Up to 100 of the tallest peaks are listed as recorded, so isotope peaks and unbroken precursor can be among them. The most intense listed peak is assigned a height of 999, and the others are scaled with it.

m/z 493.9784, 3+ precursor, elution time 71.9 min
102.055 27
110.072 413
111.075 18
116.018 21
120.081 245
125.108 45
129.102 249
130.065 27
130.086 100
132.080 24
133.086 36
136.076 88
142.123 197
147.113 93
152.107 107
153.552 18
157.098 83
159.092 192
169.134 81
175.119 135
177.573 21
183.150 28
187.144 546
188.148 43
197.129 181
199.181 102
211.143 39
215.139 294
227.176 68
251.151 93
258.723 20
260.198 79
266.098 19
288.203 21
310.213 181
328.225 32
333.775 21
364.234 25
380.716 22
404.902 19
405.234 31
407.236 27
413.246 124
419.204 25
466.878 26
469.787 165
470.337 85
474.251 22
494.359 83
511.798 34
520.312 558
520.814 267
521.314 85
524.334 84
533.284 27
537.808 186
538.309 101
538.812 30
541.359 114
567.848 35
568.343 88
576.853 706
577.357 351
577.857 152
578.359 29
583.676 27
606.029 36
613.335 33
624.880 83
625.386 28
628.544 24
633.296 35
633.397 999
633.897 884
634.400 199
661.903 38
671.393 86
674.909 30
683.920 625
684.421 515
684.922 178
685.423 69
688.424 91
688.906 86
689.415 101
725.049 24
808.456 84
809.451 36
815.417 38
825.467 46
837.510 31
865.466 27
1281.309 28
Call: LTLLTLHFPRLR
How sure: very high
Other possibilities: nothing close
Chemical formula: C70H118N20O15
Theoretical neutral mass: 1478.9086 Da
Mass error: +3.3 ppm
Explained intensity: 75%
Bond coverage: 10 of 11
Neutral mass: 1478.913 Da
Peak assignments: {"633.397": "y10++", "633.897": "y10++ iso1", "576.853": "y9++", "683.920": "y11++", "520.312": "y8++", "187.144": "a2", "684.421": "y11++ iso1", "110.072": "imm H", "577.357": "y9++ iso1", "215.139": "b2", "520.814": "y8++ iso1", "120.081": "imm F", "634.400": "y10++ iso2", "197.129": "b2-H2O", "310.213": "b3-H2O", "684.922": "y11++ iso2", "469.787": "y7++", "577.857": "y9++ iso2", "175.119": "y1", "413.246": "y6++", "541.359": "y4", "199.181": "internal LL-CO", "251.151": "internal LH", "688.424": "y5", "568.343": "y9-NH3++", "671.393": "y5-NH3", "521.314": "y8++ iso2", "808.456": "y6-NH3", "524.334": "y4-NH3", "624.880": "y10-NH3++", "685.423": "y11++ iso3", "227.176": "internal LL", "188.148": "a2 iso1", "567.848": "y9-H2O++", "511.798": "y8-NH3++", "328.225": "b3", "674.909": "y11-H2O++", "578.359": "y9++ iso3", "625.386": "y10-NH3++ iso1", "288.203": "y2", "111.075": "imm H iso1"}

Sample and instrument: The sample was taken from Homo sapiens. Recorded for this sample: strain: U2OS; treatment: hydroxyurea; time: 24 h; extract: His10-SUMO-2 conjugate purification (denaturing). Enzyme used for proteolysis: trypsin. Tandem mass spectra were obtained by HCD.